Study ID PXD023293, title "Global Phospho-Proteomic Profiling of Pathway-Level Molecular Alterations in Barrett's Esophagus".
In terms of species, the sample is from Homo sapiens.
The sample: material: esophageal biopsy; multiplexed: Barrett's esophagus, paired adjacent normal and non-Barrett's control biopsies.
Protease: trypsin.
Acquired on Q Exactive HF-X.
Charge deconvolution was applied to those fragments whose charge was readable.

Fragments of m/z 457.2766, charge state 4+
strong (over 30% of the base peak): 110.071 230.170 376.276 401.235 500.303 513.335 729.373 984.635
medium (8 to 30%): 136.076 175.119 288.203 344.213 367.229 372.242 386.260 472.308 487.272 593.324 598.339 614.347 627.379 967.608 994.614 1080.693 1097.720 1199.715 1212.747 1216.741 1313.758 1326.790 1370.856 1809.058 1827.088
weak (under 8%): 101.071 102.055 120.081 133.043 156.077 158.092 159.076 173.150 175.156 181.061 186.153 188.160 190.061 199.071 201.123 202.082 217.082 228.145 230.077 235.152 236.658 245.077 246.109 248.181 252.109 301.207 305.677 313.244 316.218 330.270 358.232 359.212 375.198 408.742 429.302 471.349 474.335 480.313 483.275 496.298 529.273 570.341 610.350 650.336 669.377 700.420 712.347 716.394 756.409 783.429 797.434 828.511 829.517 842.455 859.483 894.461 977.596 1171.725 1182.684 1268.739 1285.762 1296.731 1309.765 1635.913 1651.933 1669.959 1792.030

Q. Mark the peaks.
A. y1 = 376.276, y2 = 513.335, y3 = 627.379, y4 = 984.635, y5 = 1097.720, y6 = 1212.747, y7 = 1326.790, b1 = 344.213, b2 = 401.235, b3 = 500.303, b4 = 614.347, b5 = 729.373, b6 = 842.455, b7 = 1199.715, b8 = 1313.758, y3-NH3 = 610.350, y3-NH3++ = 305.677, y4-NH3 = 967.608, y5-NH3 = 1080.693, y7-NH3 = 1309.765, b3-NH3 = 483.275, b5-NH3 = 712.347, b7-NH3 = 1182.684, b8-NH3 = 1296.731, a1 = 316.218, a3 = 472.308, a7 = 1171.725, a8 = 1285.762, internal ND-CO = 202.082, internal ND = 230.077, internal NH = 252.109, internal IK[+229.1629] = 471.349, internal NDIK[+229.1629] = 700.420, immonium H = 110.071, tag ion = 230.170

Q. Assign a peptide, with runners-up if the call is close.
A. [+229.1629]-NGVNDIK[+229.1629]NHK[+229.1629] - 99%

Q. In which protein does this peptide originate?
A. cAMP-dependent protein kinase catalytic subunit alpha (PRKACA, P17612), residues 287 to 296.

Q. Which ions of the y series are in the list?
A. y1, y2, y3, y4, y5, y6 and y7.